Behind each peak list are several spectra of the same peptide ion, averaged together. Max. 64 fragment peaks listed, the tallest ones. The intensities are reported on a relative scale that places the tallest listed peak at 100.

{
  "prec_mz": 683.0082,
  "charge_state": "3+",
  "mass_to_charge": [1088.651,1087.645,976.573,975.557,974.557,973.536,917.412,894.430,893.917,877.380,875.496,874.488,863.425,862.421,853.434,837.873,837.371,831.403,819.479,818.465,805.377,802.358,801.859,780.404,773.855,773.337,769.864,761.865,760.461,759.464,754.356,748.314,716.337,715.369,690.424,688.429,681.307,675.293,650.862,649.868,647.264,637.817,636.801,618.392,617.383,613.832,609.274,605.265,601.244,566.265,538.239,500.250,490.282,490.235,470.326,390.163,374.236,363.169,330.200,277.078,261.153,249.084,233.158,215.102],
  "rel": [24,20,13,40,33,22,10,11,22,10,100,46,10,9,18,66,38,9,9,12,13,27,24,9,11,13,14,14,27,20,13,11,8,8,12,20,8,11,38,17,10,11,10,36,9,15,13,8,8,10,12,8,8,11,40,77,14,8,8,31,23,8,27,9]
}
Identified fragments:
* 233.158 = a2
* 261.153 = b2
* 374.236 = b3
* 566.265 = y4
* 636.801 = y11²⁺
* 754.356 = y6-CH4SO
* 769.864 = y15-CH4SO²⁺
* 773.337 = y14²⁺
* 801.859 = y15²⁺
* 802.358 = y15²⁺ 13C
* 805.377 = y16-CH4SO²⁺
* 837.371 = y16²⁺
* 837.873 = y16²⁺ 13C
* 862.421 = b17-H2O²⁺
* 893.917 = y17²⁺
* 894.430 = y17²⁺ 13C
* 917.412 = y7
Putative peptide: LFLAGDSAGANIVHDM[+15.9949]LMR 45%; else LFLAGDSAGANIVHDMLM[+15.9949]R 45%
Same sequence; the site is what is uncertain.

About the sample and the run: Source species: Zea mays. Precursors were fragmented using CID.